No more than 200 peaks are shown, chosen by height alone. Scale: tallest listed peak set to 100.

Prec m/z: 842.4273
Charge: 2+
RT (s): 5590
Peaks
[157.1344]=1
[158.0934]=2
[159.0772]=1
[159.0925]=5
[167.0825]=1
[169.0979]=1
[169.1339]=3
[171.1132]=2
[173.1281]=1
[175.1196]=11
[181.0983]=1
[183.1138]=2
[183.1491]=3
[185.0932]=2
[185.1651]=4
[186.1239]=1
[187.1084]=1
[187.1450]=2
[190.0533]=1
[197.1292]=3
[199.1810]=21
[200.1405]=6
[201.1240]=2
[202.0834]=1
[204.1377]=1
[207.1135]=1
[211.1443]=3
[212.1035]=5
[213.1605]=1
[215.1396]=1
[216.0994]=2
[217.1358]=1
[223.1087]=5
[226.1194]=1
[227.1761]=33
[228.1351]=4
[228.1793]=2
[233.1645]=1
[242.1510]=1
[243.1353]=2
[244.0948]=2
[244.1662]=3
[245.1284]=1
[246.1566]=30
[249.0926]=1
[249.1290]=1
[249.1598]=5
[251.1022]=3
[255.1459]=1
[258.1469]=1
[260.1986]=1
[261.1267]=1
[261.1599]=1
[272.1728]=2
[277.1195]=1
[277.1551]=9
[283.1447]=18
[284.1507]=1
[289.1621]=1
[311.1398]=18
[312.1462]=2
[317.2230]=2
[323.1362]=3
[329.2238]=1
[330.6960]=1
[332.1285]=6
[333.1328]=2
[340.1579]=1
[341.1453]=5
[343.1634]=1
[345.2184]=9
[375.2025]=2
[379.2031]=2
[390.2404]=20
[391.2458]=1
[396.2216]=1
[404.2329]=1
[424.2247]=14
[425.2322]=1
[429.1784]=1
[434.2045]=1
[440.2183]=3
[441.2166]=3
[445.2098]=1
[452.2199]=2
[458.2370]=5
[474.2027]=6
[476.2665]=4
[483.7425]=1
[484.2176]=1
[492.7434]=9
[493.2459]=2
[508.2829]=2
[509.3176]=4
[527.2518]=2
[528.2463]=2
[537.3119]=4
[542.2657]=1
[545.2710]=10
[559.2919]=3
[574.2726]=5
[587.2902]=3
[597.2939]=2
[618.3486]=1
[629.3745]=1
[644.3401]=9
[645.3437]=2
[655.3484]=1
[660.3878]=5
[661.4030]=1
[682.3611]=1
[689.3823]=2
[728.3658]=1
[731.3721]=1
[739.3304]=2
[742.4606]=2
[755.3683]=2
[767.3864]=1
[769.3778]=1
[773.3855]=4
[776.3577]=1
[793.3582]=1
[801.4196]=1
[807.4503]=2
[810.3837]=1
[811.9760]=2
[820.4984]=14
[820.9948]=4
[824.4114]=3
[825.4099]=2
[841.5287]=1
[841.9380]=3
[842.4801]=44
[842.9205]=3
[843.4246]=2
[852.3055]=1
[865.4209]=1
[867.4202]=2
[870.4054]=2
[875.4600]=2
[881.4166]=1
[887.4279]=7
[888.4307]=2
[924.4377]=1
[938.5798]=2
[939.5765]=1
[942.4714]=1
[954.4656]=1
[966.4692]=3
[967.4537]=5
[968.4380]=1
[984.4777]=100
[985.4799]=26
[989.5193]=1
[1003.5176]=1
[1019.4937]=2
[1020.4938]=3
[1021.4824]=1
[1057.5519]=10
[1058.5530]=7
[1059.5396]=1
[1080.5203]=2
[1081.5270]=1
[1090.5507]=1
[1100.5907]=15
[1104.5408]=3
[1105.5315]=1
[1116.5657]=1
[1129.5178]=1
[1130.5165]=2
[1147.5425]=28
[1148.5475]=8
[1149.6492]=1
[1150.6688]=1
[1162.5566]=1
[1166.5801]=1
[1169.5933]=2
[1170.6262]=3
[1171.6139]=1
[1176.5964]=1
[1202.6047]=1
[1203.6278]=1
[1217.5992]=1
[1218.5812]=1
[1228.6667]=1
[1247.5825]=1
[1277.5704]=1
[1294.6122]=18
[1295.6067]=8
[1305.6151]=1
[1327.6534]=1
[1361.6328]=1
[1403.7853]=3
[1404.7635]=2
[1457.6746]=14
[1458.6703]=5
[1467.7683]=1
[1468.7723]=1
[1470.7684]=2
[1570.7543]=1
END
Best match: ILYFYPNEVSPDAR
Confidence: 0.99
Modifications: none
Elemental formula: C79H114N18O23
Theoretical neutral mass: 1682.8304 Da
Precursor error: +5.7 ppm
Matched intensity: 60%
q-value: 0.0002
Order taken from the database: P11-D12
Peak identities:
158.09: y1-NH3
167.08: int SP-H2O
169.10: int VS-H2O
175.12: y1
185.09: int SP
187.11: int VS
199.18: a2
212.10: int PN
216.10: int NE-CO
227.18: b2
228.18: b2 M+1
244.09: int NE
246.16: y2
249.16: int LY-CO
261.13: int YP
277.16: int LY
283.14: int YF-CO
284.15: int YF-CO M+1
311.14: int YF
312.15: int YF M+1
323.14: int PNE-H2O
341.15: int PNE
343.16: int NEV
390.24: b3
391.25: b3 M+1
424.22: int LYF
425.23: int LYF M+1
440.22: int PNEV
458.24: y4
474.20: int YFY
483.74: y9-H2O²⁺
492.74: y9²⁺
493.25: y9²⁺ M+1
509.32: a4
527.25: int PNEVS
528.25: y5-NH3
537.31: b4
545.27: y5
574.27: y10²⁺
587.29: int LYFY
644.34: y6
645.34: y6 M+1
682.36: b5-H2O
755.37: y7-H2O
773.39: y7
870.41: y8-NH3
887.43: y8
888.43: y8 M+1
966.47: y9-H2O
967.45: y9-NH3
984.48: y9
985.48: y9 M+1
1130.52: y10-NH3
1147.54: y10
1148.55: y10 M+1
1294.61: y11
1295.61: y11 M+1
1457.67: y12
1458.67: y12 M+1
1570.75: y13

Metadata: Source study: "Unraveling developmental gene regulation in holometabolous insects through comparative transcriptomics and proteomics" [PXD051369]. Material from Bombyx mori was analysed. Experimental condition: material: whole animal; time: pupa, day 3 post-pupation; stage: pupa. Digestion protease: trypsin. Setup: Orbitrap Exploris 480, HCD.